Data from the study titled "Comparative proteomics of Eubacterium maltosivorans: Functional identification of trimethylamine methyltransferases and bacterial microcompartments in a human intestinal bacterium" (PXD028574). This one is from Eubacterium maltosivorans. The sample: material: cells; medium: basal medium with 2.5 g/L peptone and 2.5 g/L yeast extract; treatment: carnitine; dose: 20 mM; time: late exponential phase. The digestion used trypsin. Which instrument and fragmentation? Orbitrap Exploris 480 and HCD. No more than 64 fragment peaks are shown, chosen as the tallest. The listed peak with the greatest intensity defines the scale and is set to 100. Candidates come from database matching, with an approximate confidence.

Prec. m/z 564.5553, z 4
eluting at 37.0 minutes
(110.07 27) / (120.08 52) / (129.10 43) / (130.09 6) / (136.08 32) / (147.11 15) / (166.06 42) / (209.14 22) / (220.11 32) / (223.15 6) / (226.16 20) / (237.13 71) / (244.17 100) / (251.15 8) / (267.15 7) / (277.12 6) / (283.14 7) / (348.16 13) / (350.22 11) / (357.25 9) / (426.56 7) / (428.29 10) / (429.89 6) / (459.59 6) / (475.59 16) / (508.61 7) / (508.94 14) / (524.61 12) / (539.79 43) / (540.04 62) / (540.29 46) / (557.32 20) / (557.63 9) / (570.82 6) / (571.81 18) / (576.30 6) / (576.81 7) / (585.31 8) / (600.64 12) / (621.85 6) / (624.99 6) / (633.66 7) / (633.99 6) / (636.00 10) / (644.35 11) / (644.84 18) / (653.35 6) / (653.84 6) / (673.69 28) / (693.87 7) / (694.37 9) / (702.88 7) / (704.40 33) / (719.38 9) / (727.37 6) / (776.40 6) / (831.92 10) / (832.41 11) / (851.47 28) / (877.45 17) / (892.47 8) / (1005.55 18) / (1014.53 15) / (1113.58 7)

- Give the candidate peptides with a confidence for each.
  1. VHLFRPFSEKYFFEALPK (firm)

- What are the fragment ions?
  110.07,imm. H
120.08,imm. F
129.10,y(1)-H2O
130.09,y(1)-NH3
136.08,imm. Y
147.11,y(1)
209.14,a(2)
223.15,int(HL-CO)
226.16,y(2)-H2O
237.13,b(2)
244.17,y(2)
251.15,int(HL)
277.12,int(FE)
348.16,int(FEA)
350.22,b(3)
357.25,y(3)
428.29,y(4)
539.79,y(17)++++
540.04,y(17)++++ iso1
540.29,y(17)++++ iso2
557.32,y(5)
571.81,y(9)++
633.66,b(15)+++
636.00,y(15)+++
673.69,y(16)+++
693.87,b(11)-H2O++
694.37,b(11)-NH3++
702.88,b(11)++
704.40,y(6)
719.38,y(17)+++
776.40,b(12)++
851.47,y(7)
1014.53,y(8)
1113.58,b(9)